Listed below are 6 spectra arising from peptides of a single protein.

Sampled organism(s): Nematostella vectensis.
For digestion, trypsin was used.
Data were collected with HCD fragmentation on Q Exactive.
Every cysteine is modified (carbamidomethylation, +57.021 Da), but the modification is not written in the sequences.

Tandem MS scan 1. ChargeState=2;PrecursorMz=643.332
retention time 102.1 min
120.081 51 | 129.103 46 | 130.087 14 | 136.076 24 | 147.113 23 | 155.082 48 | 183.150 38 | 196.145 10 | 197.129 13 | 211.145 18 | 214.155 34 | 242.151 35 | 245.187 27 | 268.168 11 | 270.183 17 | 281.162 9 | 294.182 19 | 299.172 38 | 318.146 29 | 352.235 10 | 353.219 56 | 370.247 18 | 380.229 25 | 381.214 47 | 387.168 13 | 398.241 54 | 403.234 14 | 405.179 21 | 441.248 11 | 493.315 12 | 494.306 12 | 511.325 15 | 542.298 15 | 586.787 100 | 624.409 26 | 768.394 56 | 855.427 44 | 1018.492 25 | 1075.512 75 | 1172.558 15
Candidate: LPGYSPETFFK
Certainty: 99%
Peak annotations:
m/z 120.081: imm F
m/z 129.103: y1-H2O+
m/z 130.087: y1-NH3+
m/z 136.076: imm Y
m/z 147.113: y1+
m/z 155.082: internal PG
m/z 183.150: a2+
m/z 211.145: b2+
m/z 268.168: b3+
m/z 294.182: y2+
m/z 318.146: internal PGY
m/z 405.179: internal PGYS
m/z 441.248: y3+
m/z 542.298: y4+
m/z 586.787: y10++
m/z 768.394: y6+
m/z 855.427: y7+
m/z 1018.492: y8+
m/z 1075.512: y9+
m/z 1172.558: y10+

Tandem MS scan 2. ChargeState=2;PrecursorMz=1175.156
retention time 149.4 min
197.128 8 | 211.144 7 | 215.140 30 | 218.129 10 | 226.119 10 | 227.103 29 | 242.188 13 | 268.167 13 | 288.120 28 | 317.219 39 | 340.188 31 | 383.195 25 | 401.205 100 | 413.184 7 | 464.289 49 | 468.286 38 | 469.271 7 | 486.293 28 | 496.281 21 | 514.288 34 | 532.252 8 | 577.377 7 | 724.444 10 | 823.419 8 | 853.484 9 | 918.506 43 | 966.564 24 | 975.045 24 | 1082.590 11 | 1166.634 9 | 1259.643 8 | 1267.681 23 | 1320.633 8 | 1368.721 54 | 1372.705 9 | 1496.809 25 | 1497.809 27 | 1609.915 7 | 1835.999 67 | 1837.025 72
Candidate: LTADLPELKTWDLEFLFGIK
Certainty: 90%
Peak annotations:
m/z 197.128: b2-H2O+
m/z 211.144: internal LP
m/z 215.140: b2+
m/z 227.103: internal PE
m/z 242.188: y2-H2O+
m/z 268.167: b3-H2O+
m/z 288.120: internal TAD
m/z 317.219: y3+
m/z 340.188: internal LPE
m/z 383.195: b4-H2O+
m/z 401.205: b4+
m/z 464.289: y4+
m/z 468.286: internal PELK
m/z 486.293: a5+
m/z 496.281: b5-H2O+
m/z 514.288: b5+
m/z 577.377: y5+
m/z 724.444: y6+
m/z 853.484: y7+
m/z 918.506: y15++
m/z 966.564: y8+
m/z 975.045: y16++
m/z 1166.634: prec-NH3++
m/z 1267.681: y10+
m/z 1368.721: y11+
m/z 1496.809: b13+
m/z 1497.809: b13+ 13C
m/z 1609.915: y13+
m/z 1835.999: y15+

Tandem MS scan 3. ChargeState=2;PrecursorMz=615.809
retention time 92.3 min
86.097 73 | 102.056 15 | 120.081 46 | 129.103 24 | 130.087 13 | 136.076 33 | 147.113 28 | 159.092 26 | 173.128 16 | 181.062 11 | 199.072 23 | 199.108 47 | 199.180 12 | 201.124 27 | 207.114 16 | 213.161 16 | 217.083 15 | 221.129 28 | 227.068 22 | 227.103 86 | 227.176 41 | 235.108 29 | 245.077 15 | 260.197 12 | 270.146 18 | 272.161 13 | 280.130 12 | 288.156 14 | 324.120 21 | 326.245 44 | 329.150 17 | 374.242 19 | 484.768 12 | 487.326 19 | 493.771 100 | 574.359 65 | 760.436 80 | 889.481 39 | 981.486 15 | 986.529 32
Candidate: EDPEWSLNIK
Certainty: 99%
Peak annotations:
m/z 86.097: imm L/I
m/z 102.056: a1+
m/z 129.103: y1-H2O+
m/z 130.087: y1-NH3+
m/z 147.113: y1+
m/z 159.092: imm W
m/z 173.128: internal SL-CO
m/z 199.108: internal PE-CO
m/z 201.124: internal SL
m/z 217.083: a2+
m/z 227.068: b2-H2O+
m/z 227.103: internal PE
m/z 245.077: b2+
m/z 260.197: y2+
m/z 324.120: b3-H2O+
m/z 374.242: y3+
m/z 484.768: y8-H2O++
m/z 487.326: y4+
m/z 493.771: y8++
m/z 574.359: y5+
m/z 760.436: y6+
m/z 889.481: y7+
m/z 986.529: y8+

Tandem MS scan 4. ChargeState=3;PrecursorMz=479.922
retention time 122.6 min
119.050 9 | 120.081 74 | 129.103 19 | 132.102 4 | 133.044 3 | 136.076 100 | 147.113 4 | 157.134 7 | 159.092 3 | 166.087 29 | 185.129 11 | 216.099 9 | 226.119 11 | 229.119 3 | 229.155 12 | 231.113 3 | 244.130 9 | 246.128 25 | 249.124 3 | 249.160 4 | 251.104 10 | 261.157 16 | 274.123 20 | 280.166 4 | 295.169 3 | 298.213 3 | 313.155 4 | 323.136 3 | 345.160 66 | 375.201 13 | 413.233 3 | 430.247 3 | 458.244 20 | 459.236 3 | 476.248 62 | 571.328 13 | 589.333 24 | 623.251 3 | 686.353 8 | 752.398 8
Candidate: CLALLDYLTNNK
Certainty: 99%
Peak annotations:
m/z 129.103: y1-H2O+
m/z 133.044: a1+
m/z 136.076: imm Y
m/z 147.113: y1+
m/z 157.134: internal LA-CO
m/z 185.129: internal LA
m/z 216.099: internal TN
m/z 229.119: internal LD
m/z 244.130: y2-NH3+
m/z 246.128: a2+
m/z 261.157: y2+
m/z 274.123: b2+
m/z 295.169: y5++
m/z 298.213: internal LAL
m/z 345.160: b3+
m/z 375.201: y3+
m/z 430.247: a4+
m/z 458.244: b4+
m/z 476.248: y4+
m/z 571.328: b5+
m/z 589.333: y5+
m/z 686.353: b6+
m/z 752.398: y6+

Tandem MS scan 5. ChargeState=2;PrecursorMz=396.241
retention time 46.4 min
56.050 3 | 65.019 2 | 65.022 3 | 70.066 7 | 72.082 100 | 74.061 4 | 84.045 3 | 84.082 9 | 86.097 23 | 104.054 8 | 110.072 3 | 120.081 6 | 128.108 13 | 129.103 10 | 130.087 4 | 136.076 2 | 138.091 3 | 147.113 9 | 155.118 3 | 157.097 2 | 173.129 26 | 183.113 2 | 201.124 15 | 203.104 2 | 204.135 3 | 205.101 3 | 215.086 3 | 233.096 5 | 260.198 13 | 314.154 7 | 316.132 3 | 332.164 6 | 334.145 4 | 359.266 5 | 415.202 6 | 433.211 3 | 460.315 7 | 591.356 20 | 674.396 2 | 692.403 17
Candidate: VTMTVLK
Certainty: 99%
Peak annotations:
m/z 72.082: imm V
m/z 74.061: imm T
m/z 84.082: imm K-NH3
m/z 86.097: imm L/I
m/z 104.054: imm M
m/z 129.103: y1-H2O+
m/z 130.087: y1-NH3+
m/z 147.113: y1+
m/z 173.129: a2+
m/z 183.113: b2-H2O+
m/z 201.124: b2+
m/z 205.101: internal TM-CO
m/z 215.086: internal TM-H2O
m/z 233.096: internal TM
m/z 260.198: y2+
m/z 314.154: b3-H2O+
m/z 316.132: internal TMT-H2O
m/z 332.164: b3+
m/z 334.145: internal TMT
m/z 359.266: y3+
m/z 415.202: b4-H2O+
m/z 433.211: b4+
m/z 460.315: y4+
m/z 591.356: y5+
m/z 674.396: y6-H2O+
m/z 692.403: y6+

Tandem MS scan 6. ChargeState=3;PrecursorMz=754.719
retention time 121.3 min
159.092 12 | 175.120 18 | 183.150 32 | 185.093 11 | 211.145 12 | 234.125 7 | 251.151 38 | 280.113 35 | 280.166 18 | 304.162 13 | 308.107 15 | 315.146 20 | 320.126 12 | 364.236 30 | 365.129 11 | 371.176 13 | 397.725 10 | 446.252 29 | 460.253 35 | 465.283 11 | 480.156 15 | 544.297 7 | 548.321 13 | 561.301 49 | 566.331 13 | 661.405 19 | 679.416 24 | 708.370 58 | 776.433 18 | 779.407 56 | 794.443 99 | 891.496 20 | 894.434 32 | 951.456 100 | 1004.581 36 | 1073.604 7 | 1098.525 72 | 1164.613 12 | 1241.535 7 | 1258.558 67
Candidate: LHLTTIDPICFGDAFTGVER
Certainty: 99%
Peak annotations:
m/z 175.120: y1+
m/z 183.150: internal PI-CO
m/z 211.145: internal PI
m/z 251.151: b2+
m/z 280.113: internal CF-CO
m/z 304.162: y2+
m/z 308.107: internal CF
m/z 320.126: internal FGD
m/z 364.236: b3+
m/z 365.129: internal CFG
m/z 371.176: internal PIC
m/z 397.725: b7++
m/z 446.252: b8++
m/z 460.253: y4+
m/z 465.283: b4+
m/z 480.156: internal CFGD
m/z 548.321: b5-H2O+
m/z 561.301: y5+
m/z 566.331: b5+
m/z 661.405: b6-H2O+
m/z 679.416: b6+
m/z 708.370: y6+
m/z 776.433: b7-H2O+
m/z 779.407: y7+
m/z 794.443: b7+
m/z 891.496: b8+
m/z 894.434: y8+
m/z 951.456: y9+
m/z 1004.581: b9+
m/z 1098.525: y10+
m/z 1164.613: b10+
m/z 1241.535: y11-NH3+
m/z 1258.558: y11+

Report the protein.
Vitellogenin (NEMVEDRAFT_v1g205229, A7S177).

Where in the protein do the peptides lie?
CLALLDYLTNNK (48-59), EDPEWSLNIK (195-204), VTMTVLK (613-619), LHLTTIDPICFGDAFTGVER (1059-1078), LPGYSPETFFK (1173-1183), LTADLPELKTWDLEFLFGIK (1184-1203).

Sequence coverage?
5%, that is 80 of 1488 residues.